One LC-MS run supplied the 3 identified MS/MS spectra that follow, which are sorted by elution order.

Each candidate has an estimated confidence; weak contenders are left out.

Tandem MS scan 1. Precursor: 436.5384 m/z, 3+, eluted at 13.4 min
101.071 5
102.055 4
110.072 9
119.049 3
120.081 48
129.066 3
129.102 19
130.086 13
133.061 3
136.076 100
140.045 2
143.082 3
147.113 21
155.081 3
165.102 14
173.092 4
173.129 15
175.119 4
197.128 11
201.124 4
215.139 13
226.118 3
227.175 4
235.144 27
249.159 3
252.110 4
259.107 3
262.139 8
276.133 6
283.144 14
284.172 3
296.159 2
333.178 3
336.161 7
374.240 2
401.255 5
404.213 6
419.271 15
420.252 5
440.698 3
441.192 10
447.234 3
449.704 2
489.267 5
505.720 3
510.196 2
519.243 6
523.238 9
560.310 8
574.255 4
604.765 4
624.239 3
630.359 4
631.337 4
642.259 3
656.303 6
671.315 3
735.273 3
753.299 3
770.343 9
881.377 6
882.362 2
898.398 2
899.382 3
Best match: VYFQNHDAADK
Estimated probability: 0.99
Fragment assignments: 101.071 (imm. Q), 110.072 (imm. H), 120.081 (imm. F), 129.102 (y1-18), 130.086 (y1-17), 136.076 (imm. Y), 143.082 (int(AA)), 147.113 (y1), 235.144 (a2), 252.110 (int(NH)), 262.139 (y2), 276.133 (int(FQ)), 333.178 (y3), 404.213 (y4), 440.698 (y8-18^2+), 441.192 (y8-17^2+), 449.704 (y8^2+), 519.243 (y5), 523.238 (y9^2+), 604.765 (y10^2+), 656.303 (y6), 770.343 (y7), 881.377 (y8-17), 898.398 (y8)

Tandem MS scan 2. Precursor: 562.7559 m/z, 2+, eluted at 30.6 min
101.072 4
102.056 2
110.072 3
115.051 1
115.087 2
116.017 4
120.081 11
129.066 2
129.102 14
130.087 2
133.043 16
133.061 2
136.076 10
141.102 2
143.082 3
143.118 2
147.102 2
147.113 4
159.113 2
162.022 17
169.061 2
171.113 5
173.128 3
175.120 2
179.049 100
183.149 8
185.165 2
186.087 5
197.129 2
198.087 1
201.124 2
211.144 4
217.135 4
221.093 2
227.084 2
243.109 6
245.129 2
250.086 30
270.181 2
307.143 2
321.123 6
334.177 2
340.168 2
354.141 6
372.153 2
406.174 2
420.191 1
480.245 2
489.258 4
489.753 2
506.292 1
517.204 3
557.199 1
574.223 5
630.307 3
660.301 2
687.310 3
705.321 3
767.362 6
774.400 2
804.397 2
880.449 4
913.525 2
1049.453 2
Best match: EGGQYGLVAAC(cam)
Estimated probability: 0.99
Fragment assignments: 101.072 (imm. Q), 102.056 (a1), 115.051 (int(GG)), 115.087 (int(AA-28)), 133.043 (imm. C(cam)), 136.076 (imm. Y), 143.082 (int(AA)), 143.118 (int(GL-28)), 169.061 (b2-18), 171.113 (int(GL)), 179.049 (y1), 186.087 (int(GQ)), 221.093 (int(YG)), 243.109 (int(GGQ)), 250.086 (y2), 270.181 (int(GLV)), 321.123 (y3), 334.177 (int(YGL)), 354.141 (b4-18), 372.153 (b4), 406.174 (int(GGQY)), 420.191 (y4), 517.204 (b5-18), 574.223 (b6-18), 687.310 (b7-18), 705.321 (b7), 804.397 (b8)

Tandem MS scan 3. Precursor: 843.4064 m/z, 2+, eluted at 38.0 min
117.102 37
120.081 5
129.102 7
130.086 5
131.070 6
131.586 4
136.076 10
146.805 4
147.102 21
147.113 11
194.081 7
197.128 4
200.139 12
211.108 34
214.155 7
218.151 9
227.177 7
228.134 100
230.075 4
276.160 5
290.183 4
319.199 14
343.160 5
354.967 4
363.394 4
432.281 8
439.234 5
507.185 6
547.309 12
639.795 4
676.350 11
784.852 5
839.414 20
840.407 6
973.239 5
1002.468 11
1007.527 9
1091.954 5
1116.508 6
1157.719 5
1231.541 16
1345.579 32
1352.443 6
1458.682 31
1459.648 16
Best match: VQINDNYYEDLTAK
Estimated probability: 0.99
Fragment assignments: 129.102 (y1-18), 130.086 (y1-17), 136.076 (imm. Y), 147.113 (y1), 200.139 (a2), 211.108 (b2-17), 218.151 (y2), 228.134 (b2), 230.075 (int(ND)), 319.199 (y3), 343.160 (int(IND)), 432.281 (y4), 507.185 (int(NDNY)), 547.309 (y5), 676.350 (y6), 784.852 (y13-18^2+), 839.414 (y7), 1002.468 (y8), 1116.508 (y9), 1231.541 (y10), 1345.579 (y11), 1458.682 (y12)

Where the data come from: The sample is from Homo sapiens. Recorded for this sample: strain: HCT116 (prey membrane proteins); material: streptavidin pull-down eluate; genotype: radD deletion F. nucleatum bait; treatment: bait: biotinylated F. nucleatum membrane proteins. Cleaved with trypsin. Acquisition details: instrument Q Exactive HF, fragmentation HCD.